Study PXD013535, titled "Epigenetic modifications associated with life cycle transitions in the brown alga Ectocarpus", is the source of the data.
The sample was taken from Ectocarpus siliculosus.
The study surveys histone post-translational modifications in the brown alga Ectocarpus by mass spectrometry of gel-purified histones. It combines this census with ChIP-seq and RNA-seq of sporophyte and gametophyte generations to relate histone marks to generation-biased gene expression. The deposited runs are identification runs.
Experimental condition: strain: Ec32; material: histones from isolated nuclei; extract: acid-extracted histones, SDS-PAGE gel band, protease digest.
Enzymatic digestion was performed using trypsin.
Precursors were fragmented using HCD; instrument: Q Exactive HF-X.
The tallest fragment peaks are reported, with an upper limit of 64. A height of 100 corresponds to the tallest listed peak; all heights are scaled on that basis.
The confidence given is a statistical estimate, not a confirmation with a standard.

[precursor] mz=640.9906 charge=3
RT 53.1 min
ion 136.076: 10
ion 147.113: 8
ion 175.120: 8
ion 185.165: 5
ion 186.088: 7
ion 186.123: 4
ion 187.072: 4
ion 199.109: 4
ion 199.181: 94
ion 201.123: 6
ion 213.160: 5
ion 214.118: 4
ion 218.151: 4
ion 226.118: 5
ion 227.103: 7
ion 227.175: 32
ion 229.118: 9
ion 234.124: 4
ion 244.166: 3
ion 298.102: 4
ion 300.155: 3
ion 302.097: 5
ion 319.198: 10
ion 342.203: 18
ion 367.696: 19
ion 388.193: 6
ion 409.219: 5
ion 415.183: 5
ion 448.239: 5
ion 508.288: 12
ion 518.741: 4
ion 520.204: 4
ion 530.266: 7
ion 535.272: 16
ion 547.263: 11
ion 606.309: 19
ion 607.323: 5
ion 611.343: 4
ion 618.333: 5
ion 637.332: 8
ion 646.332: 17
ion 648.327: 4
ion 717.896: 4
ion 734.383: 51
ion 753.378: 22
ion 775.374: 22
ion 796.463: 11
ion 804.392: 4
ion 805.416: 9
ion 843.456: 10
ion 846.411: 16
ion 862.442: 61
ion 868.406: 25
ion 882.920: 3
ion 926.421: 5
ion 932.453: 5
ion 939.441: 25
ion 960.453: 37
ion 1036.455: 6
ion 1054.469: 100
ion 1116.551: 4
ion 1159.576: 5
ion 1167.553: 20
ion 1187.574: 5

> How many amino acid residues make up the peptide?
A total of 17 residues.

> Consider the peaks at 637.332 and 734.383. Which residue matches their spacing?
Spacing 97.051 -> proline (P), residue mass 97.053.

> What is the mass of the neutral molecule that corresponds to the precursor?
Applying (m/z − 1.00728) × 3 yields 1919.950 Da.

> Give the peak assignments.
175.120 y1+; 409.219 y3+; 508.288 y4+; 637.332 y5+; 734.383 y6+; 367.696 y6++; 805.416 y7+; 862.442 y8+; 547.263 b4+; 646.332 b5+; 775.374 b6+; 388.193 b6++; 846.411 b7+; 960.453 b8+; 530.266 b9++; 1116.551 b10+; 1187.574 b11+; 618.333 a5+; 932.453 a8+; 226.118 int. GAP; 300.155 int. VEA; 136.076 Y immonium

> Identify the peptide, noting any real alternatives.
REFNVEANVGAPEVAYR [secure]

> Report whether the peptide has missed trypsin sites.
No cut occurred after R1, so the count is 1.

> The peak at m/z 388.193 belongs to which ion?
m/z: 388.193 | Ion: b6++ | Description: the first 6 residues (REFNVE), charge 2+

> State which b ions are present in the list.
b4, b5, b6, b7, b8, b9, b10 and b11.

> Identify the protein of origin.
Elongation factor G, mitochondrial (PEFG, D8LFY4), residues 540 to 556.